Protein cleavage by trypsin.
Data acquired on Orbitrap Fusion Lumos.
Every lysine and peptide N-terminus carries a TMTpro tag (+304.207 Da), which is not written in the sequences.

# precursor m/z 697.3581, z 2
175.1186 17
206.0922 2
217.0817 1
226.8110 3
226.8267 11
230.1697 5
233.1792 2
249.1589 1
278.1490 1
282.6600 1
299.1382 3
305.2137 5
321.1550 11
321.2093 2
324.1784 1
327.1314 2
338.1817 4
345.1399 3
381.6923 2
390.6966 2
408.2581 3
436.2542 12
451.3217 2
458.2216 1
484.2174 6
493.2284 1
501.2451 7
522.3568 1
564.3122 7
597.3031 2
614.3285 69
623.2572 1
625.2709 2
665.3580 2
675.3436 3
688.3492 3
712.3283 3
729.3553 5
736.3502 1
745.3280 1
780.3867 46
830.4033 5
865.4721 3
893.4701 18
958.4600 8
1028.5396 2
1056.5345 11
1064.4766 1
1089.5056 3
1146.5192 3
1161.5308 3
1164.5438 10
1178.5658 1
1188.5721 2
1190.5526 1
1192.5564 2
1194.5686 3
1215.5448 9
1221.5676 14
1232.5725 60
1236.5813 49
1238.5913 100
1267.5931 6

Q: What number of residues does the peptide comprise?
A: Residue count: 8.

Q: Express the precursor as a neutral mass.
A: The value is 1392.702 Da, the product of (m/z − 1.00728) and 2.

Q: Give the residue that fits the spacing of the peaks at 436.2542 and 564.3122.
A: The gap comes to 128.0580. The residue that fits is glutamine (Q), residue mass 128.0586.

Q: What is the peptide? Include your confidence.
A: MQTDIYYR
Confidence: firm, 99%
Other candidates: nothing close

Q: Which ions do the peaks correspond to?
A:
* 614.3285 = y4+
* 780.3867 = b4+
* 893.4701 = b5+
* 175.1186 = y1+
* 436.2542 = b1+
* 321.1550 = y2-NH3+
* 1056.5345 = b6+
* 958.4600 = y7+
* 564.3122 = b2+
* 501.2451 = y3+
* 484.2174 = y3-NH3+
* 305.2137 = cleaved tag
* 729.3553 = y5+
* 830.4033 = y6+
* 338.1817 = y2+
* 299.1382 = internal-YY-CO
* 865.4721 = a5+
* 408.2581 = a1+
* 345.1399 = internal-QTD
* 712.3283 = y5-NH3+
* 688.3492 = parent-H2O++
* 327.1314 = internal-YY
* 665.3580 = b3+
* 1028.5396 = a6+
* 597.3031 = y4-NH3+
* 217.0817 = internal-TD
* 493.2284 = internal-TDIY
* 458.2216 = internal-QTDI

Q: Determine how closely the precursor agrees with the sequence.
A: The theoretical value, m/z 697.3589, yields a relative error of -1.1 ppm.